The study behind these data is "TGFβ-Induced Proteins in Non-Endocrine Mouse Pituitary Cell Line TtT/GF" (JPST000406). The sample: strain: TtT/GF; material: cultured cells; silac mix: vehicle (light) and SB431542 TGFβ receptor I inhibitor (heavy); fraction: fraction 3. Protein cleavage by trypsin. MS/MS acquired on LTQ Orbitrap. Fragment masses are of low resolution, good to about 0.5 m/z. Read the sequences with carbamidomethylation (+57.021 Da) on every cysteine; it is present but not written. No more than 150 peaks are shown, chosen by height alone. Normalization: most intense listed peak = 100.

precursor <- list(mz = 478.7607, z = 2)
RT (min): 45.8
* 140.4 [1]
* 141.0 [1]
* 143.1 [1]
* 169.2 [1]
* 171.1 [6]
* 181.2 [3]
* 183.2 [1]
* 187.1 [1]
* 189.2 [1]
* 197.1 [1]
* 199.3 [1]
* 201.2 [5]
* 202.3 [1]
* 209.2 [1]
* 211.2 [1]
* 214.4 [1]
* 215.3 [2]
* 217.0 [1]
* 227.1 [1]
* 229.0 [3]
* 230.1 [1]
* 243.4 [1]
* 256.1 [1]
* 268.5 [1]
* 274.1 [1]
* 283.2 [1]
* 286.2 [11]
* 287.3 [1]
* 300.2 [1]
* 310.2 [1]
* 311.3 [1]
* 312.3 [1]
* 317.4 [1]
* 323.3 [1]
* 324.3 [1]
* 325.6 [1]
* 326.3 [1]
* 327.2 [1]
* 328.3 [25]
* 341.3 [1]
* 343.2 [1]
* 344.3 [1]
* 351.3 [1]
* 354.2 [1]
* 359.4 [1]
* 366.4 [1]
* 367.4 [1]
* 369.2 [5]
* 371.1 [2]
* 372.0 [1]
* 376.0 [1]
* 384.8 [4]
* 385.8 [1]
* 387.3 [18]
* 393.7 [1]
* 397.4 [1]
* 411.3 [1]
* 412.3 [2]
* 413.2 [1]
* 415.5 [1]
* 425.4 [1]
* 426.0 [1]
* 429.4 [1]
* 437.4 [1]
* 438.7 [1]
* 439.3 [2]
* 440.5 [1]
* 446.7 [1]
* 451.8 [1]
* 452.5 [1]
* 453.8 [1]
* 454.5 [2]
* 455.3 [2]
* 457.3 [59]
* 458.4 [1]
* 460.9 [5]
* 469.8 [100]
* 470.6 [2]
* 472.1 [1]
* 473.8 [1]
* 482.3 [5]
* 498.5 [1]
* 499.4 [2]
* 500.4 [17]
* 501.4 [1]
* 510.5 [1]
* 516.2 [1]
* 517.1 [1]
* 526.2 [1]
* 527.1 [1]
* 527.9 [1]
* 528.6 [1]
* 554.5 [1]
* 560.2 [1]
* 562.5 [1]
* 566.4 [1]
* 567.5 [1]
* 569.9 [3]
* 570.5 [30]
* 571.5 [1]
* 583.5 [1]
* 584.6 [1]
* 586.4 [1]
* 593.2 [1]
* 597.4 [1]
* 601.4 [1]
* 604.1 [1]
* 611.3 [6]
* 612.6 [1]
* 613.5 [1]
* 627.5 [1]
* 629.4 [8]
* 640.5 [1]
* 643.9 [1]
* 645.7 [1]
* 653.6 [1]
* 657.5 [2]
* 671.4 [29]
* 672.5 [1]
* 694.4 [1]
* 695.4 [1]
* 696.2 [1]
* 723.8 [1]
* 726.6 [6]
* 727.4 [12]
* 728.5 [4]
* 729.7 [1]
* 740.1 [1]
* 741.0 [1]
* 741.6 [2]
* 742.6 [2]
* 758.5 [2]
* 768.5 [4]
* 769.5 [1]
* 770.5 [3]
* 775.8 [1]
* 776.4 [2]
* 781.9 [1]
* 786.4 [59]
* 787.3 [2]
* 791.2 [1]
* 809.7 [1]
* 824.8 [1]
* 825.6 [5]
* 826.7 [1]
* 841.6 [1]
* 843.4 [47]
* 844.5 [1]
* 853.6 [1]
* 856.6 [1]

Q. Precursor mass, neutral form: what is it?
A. Result 955.507 Da; calc: (m/z − 1.00728) × 2.

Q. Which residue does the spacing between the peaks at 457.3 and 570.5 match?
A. Gap 113.2: leucine or isoleucine (L/I), residue mass 113.1.

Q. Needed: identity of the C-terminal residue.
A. The residue is arginine (R).

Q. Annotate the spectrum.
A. 181.2 = y1 +R(+6.02), 328.3 = y2 +F, 457.3 = y3 +E, 570.5 = y4 +I, 671.4 = y5 +T, 786.4 = y6 +D, 843.4 = y7 +G, 171.1 = b2 +IG, 286.2 = b3 +D, 387.3 = b4 +T, 500.4 = b5 +I, 629.4 = b6 +E, 776.4 = b7 +F, 768.5 = y6-H2O, 825.6 = y7-H2O, 369.2 = b4-H2O, 482.3 = b5-H2O, 611.3 = b6-H2O, 758.5 = b7-H2O, 469.8 = prec-H2O 2+, 458.4 = y3 M+1, 501.4 = b5 M+1, 571.5 = y4 M+1, 672.5 = y5 M+1, 769.5 = y6-H2O M+1, 787.3 = y6 M+1, 826.7 = y7-H2O M+1, 844.5 = y7 M+1

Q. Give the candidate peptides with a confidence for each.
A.
1. IGDTIEFR(+6.02), 0.99

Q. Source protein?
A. NADH-cytochrome b5 reductase 3 (Cyb5r3, Q9DCN2), residues 136 to 143.

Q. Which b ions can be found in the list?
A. b2, b3, b4, b5, b6 and b7.

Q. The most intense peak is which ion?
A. The m/z 469.8 peak is prec-H2O 2+, meaning the whole peptide after loss of water.

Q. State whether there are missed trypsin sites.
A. No missed cleavages.